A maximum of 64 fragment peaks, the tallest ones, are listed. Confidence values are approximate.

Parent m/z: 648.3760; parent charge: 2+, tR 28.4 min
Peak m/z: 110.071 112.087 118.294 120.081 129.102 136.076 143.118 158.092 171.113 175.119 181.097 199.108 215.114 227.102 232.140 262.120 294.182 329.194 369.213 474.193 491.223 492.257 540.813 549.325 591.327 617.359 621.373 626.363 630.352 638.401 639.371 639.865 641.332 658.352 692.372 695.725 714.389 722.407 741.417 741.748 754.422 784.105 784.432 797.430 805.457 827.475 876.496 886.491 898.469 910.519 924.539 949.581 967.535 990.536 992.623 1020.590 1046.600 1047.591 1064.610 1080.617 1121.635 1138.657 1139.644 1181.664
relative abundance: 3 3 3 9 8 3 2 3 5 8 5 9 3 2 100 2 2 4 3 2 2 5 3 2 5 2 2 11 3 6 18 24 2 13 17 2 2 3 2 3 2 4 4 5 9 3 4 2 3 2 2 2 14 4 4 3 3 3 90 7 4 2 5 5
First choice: PTIGIRPTIDGR
Match confidence: very strong, 99%
Modified residues: none
Chemical formula: C56H98N18O17
Error: +1.3 ppm
Bonds covered: 6 of 11
Organism: Akkermansia muciniphila
Order not shown by the fragments: P1-T2, I3-G4, I5-R6, P7-I9
What each peak is: 112.09 (imm R-NH3) | 158.09 (y1-NH3) | 171.11 (a2) | 175.12 (y1) | 181.10 (b2-H2O) | 199.11 (b2) | 215.11 (y2-NH3) | 232.14 (y2) | 294.18 (b3-H2O) | 369.21 (b4) | 540.81 (y10-NH3²⁺) | 549.33 (y10²⁺) | 621.37 (b6-NH3) | 638.40 (b6) | 639.37 (precursor-H2O²⁺) | 639.87 (precursor-NH3²⁺) | 641.33 (y6-NH3) | 658.35 (y6) | 797.43 (y7-NH3) | 910.52 (y8-NH3) | 949.58 (b9) | 967.54 (y9-NH3) | 1046.60 (b10-H2O) | 1047.59 (b10-NH3) | 1064.61 (b10) | 1080.62 (y10-NH3) | 1121.64 (b11) | 1181.66 (y11-NH3)

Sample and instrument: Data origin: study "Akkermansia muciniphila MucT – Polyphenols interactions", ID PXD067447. Organism(s): Akkermansia muciniphila ATCC BAA-835. The sample: strain: MucT (ATCC BAA-835); material: cells; medium: basal medium; treatment: vehicle control; time: 21 h. Protease for the digest: trypsin. These are HCD spectra acquired on Orbitrap Exploris 480.